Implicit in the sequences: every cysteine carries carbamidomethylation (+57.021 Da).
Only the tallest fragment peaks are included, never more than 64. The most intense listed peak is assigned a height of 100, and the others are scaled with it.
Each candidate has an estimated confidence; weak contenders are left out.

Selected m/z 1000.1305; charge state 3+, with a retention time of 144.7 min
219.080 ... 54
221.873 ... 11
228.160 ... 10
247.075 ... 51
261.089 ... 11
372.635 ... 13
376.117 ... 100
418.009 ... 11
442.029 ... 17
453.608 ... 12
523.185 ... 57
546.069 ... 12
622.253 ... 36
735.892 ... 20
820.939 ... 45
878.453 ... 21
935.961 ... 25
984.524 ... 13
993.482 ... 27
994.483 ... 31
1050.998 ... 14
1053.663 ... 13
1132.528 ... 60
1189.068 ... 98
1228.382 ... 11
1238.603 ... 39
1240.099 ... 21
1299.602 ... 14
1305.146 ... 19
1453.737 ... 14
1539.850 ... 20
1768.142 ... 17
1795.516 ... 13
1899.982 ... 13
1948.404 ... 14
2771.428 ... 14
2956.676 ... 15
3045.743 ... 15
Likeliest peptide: DMEFVIYDDDDVAPFLEGLEERPQR, 99%
Mods: none | Elemental formula: C132H196N32O46S | Monoisotopic mass: 2997.3702 Da | Precursor mass error: -0.2 ppm | Bond coverage: 12 of 24 | Protein: Proteasome subunit alpha type (PSMA1, A0A671YN64) | Protein positions: 222-246 | Taxon: Sparus aurata | Measured neutral mass: 2997.370 Da | Residues the ladder does not order: D1-M2, V12-A13, P14-E17, G18-R25
Assignments: y8 (984.524); y12++ (735.892); y14++ +VA (820.939); y15++ +D (878.453); y16++ +D (935.961); y17++ +D (993.482); y18++ +D (1050.998); y19++ +Y (1132.528); y20++ +I (1189.068); y21++ +V (1238.603); b2 +DM (247.075); b3 +E (376.117); b4 +F (523.185); b5 +V (622.253); y12-NH3 (1453.737); a2 (219.080); internal-ME (261.089)

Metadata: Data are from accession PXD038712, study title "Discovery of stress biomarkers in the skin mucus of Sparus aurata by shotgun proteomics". The material is from Sparus aurata. Conditions of this sample: material: skin mucus; treatment: hypoxia. Proteins were subjected to digestion with trypsin. The instrument was Q Exactive.